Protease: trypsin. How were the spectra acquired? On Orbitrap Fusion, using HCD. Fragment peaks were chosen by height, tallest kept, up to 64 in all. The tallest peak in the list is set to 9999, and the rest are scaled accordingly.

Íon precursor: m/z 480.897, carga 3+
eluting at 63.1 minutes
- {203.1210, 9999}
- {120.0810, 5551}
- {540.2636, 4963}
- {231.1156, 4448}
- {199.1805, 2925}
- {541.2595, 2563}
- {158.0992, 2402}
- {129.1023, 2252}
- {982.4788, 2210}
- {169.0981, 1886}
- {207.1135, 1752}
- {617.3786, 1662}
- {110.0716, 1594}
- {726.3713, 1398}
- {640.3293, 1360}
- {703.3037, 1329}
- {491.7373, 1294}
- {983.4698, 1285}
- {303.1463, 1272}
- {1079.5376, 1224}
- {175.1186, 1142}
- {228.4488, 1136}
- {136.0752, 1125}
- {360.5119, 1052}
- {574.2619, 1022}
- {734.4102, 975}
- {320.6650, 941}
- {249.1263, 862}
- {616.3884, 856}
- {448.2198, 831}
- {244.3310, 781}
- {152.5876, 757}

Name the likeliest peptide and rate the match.
* MVMPGGIDVHTHF, almost certain

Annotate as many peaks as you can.
Imm-H (110.0716) | Imm-F (120.0810) | a2 (203.1210) | b2 (231.1156) | y2 (303.1463) | y5^2+ (320.6650) | y9^2+ (491.7373) | y10^2+ (540.2636) | y4 (541.2595) | y5 (640.3293) | y9 (982.4788) | y10 (1079.5376)